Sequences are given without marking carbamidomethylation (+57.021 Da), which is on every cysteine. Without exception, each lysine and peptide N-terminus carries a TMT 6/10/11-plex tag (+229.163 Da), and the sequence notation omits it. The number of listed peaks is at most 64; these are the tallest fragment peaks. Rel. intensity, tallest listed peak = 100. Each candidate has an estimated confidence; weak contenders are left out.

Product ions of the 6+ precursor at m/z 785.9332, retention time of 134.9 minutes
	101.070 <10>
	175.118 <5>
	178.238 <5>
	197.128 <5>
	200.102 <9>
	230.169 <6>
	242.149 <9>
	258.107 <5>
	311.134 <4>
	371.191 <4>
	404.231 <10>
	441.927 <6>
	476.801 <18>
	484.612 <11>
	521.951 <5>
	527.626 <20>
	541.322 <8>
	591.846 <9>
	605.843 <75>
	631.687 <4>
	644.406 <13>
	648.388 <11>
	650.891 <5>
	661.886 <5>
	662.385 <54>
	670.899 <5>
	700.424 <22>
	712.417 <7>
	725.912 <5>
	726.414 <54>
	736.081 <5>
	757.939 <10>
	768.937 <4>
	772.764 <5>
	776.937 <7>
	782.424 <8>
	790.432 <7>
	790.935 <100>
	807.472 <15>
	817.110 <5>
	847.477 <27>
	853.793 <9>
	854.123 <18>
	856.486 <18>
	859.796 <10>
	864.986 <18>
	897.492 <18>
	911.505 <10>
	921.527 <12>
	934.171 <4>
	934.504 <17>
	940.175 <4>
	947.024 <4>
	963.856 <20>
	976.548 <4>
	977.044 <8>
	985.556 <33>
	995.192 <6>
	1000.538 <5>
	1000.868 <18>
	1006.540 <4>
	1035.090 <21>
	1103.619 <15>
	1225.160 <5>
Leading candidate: KLHDEEIQELQAQIQDQHVQIDVDVSKPDLTAALR
Match probability: 0.99
Other possibilities: -
Mods: only the fixed ones; Elemental formula: C197[13C]12H344N53[15N]3O66; Theoretical neutral mass: 4709.5597 Da; Intensity explained: 82%; Backbone bonds with an ion: 24 of 34; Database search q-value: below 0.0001; Source protein: Vimentin (VIM, A0ABI7YXG4); Position in protein: 236-270; Precursor neutral mass: 4709.556 Da
Peak identities:
imm(Q)	101.070
y1	175.118
QA internal	200.102
whole tag	230.169
IQ internal	242.149
QE internal	258.107
EIQ internal	371.191
b6^3	404.231
b7^3	441.927
b4^2	476.801
b8^3	484.612
b9^3	527.626
b5^2	541.322
b6^2	605.843
b12^3	631.687
y6	644.406
y10^2	650.891
b7^2	662.385
y11^2	700.424
b8^2	726.414
y18^3	736.081
y12^2	757.939
b9-NH3^2	782.424
b9^2	790.935
y13^2	807.472
y20^3	817.110
b10^2	847.477
y8	856.486
y21^3	859.796
y14^2	864.986
y22^3	897.492
b11^2	911.505
y15^2	921.527
y23^3	940.175
b12^2	947.024
y24^3	963.856
y16-H2O^2	976.548
y16-NH3^2	977.044
y16^2	985.556
y25^3	1006.540
y17^2	1035.090
y18^2	1103.619
y20^2	1225.160

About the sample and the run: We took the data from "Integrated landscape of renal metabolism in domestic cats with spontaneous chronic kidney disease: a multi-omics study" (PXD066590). In terms of species, the sample is from Felis catus. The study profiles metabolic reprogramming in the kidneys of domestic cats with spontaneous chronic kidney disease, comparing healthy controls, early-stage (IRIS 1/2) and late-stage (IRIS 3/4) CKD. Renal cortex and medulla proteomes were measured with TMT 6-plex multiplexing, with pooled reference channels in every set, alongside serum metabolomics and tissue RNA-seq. Recorded for this sample: material: kidney cortex. The protease used was trypsin. Instrument used: Orbitrap Fusion Lumos.